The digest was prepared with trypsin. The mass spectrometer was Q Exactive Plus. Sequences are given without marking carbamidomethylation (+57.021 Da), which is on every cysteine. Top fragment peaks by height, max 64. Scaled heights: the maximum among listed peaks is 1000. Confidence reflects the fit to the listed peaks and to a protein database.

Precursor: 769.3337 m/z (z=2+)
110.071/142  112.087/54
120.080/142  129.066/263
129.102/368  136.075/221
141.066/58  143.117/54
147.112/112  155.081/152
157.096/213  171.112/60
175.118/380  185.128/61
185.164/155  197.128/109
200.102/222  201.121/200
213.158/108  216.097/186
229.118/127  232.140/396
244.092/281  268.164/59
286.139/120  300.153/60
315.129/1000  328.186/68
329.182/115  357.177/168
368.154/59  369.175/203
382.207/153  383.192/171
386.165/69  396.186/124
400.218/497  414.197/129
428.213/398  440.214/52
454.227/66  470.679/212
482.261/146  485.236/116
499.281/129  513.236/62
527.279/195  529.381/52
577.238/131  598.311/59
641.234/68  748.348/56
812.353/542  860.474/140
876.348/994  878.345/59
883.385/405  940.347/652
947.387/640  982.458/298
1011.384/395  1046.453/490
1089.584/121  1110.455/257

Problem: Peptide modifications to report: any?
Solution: Yes, the peptide carries oxidation on M11 and oxidation on M12.

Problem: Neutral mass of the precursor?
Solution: By the relation M = (m/z − 1.00728) × 2, M is 1536.653 Da.

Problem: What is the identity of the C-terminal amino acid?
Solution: R, that is, arginine.

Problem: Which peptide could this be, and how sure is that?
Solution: AGADIVAPSDM[Oxidation]M[Oxidation]DGR
Confidence: 99%
Other candidates: n/a

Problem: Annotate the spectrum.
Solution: immonium R-NH3 112.09 | b2+ 129.07 | y1+ 175.12 | b3+ 200.10 | y2+ 232.14 | int GAD 244.09 | int VAP 268.16 | int ADI 300.15 | b4+ 315.13 | int DIV 328.19 | int GADI 357.18 | a5+ 400.22 | b5+ 428.21 | y8++ 470.68 | b6+ 527.28 | y5-CH4SO+ 577.24 | y5+ 641.23 | y8-CH4SO+ 876.35 | y8+ 940.35 | y9-CH4SO+ 947.39 | y9+ 1011.38 | y10-CH4SO+ 1046.45 | y10+ 1110.46

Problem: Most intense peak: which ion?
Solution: m/z 315.129 corresponds to b4+, i.e. the first 4 residues (AGAD), charge 1+.